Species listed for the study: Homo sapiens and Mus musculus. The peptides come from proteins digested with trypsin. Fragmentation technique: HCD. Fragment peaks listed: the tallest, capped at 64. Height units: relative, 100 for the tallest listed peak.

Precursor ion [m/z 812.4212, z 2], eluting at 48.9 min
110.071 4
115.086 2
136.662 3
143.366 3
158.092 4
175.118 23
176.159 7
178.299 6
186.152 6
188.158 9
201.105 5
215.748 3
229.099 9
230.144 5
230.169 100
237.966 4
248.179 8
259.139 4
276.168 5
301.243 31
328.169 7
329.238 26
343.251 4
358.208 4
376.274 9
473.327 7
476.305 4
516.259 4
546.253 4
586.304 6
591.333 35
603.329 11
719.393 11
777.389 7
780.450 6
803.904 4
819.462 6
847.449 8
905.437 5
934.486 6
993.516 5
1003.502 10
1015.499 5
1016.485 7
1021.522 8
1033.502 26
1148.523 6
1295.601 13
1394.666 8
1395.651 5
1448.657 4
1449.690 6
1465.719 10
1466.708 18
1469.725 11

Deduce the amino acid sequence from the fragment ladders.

The 2+ precursor at m/z 812.4212 corresponds to a neutral mass of 1622.828 Da.

Series: y; read from: C-terminus; start: water plus a proton (19.018):
y1 175.118: +156.100 = R
y2 276.168: +101.050 = T
y 603.329: +327.161 = residues not identified by this step
y 777.389: +174.060 = a mass that would fit S + S
y 905.437: +128.048 = Q
y 1033.502: +128.065 = Q
y 1148.523: +115.021 = D
y 1295.601: +147.078 = F
From: last y ion; to: whole peptide (MH+); difference: 328.23 = V with the terminal +229.16

Take a proton (1.007) as the start and read the b series from the N-terminus:
b1 329.238: +328.231 = V with the terminal +229.16
b2 476.305: +147.067 = F
b3 591.333: +115.028 = D
b4 719.393: +128.060 = Q
b5 847.449: +128.056 = Q
b6 934.486: +87.037 = S
b7 1021.522: +87.036 = S

These steps get as far as (+229.16)-VFDQQSS<327.161>TR, leaving the gaps open.

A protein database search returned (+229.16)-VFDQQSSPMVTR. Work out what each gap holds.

327.161 = PMV (calculated 327.162)
Its calculated mass is 1622.829 Da, and the precursor gives 1622.828.

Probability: 0.99
Explained peaks: 230.169 (whole tag), 591.333 (b3), 301.243 (a1), 329.238 (b1), 1033.502 (y9), 175.118 (y1), 1295.601 (y11), 719.393 (b4), 603.329 (y5), 1003.502 (b7-H2O), 229.099 (PM internal), 1021.522 (b7), 847.449 (b5), 1016.485 (y9-NH3), 777.389 (y7), 328.169 (PMV internal), 1148.523 (y10), 934.486 (b6), 586.304 (y5-NH3), 1015.499 (y9-H2O), 905.437 (y8), 993.516 (a7), 276.168 (y2), 201.105 (PM-CO internal), 476.305 (b2), 259.139 (y2-NH3), 158.092 (y1-NH3), 803.904 (precursor-NH3 2+), 358.208 (y3-NH3)